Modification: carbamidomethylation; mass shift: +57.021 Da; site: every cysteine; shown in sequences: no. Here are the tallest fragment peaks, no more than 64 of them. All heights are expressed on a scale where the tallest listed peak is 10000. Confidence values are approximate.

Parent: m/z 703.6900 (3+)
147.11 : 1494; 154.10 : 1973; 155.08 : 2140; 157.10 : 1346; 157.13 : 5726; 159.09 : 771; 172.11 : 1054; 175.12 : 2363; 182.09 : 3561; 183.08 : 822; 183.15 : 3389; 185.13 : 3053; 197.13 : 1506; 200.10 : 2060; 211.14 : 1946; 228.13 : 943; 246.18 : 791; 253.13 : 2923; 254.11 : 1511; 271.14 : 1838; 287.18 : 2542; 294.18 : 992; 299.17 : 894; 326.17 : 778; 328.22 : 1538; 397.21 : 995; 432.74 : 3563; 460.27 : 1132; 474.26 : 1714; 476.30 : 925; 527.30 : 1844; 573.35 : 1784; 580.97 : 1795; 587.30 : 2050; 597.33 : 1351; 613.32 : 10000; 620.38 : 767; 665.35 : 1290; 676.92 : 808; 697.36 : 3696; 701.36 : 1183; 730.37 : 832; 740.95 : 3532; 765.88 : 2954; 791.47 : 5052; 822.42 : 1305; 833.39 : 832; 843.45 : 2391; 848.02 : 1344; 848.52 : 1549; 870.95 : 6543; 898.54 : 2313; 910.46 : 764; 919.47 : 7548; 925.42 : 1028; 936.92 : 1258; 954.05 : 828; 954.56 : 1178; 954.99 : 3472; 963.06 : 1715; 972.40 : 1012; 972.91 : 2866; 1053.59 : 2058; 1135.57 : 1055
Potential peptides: {"QAAPPIELDAVWEDIRER with an M+1 precursor": 0.90}
Modified residues: none
Theoretical neutral mass: 2107.0698 Da
Backbone bonds with an ion: 9 of 17
Source protein: Pre-mRNA-processing factor 40 homolog A (PRPF40A, O75400)
Residues: 756-773
Taxon: Homo sapiens
Peak annotations:
immonium W	159.09
a2+	172.11
y1+	175.12
b2-H2O+	182.09
b2-NH3+	183.08
b2+	200.10
b3-H2O+	253.13
b3-NH3+	254.11
b3+	271.14
y4++	287.18
y4+	573.35
y9++	587.30
y15+++	613.32
int. PPIELD	665.35
p-H2O+++	697.36
y11++	701.36
y12++	765.88
y13++	822.42
y14++	870.95
y15-H2O++	910.46
y15++	919.47
y16++	954.99

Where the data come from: Derived from Homo sapiens. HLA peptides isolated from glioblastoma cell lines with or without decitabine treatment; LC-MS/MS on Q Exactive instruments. Sample details: material: glioblastoma cell line cells. MS/MS fragmentation: HCD.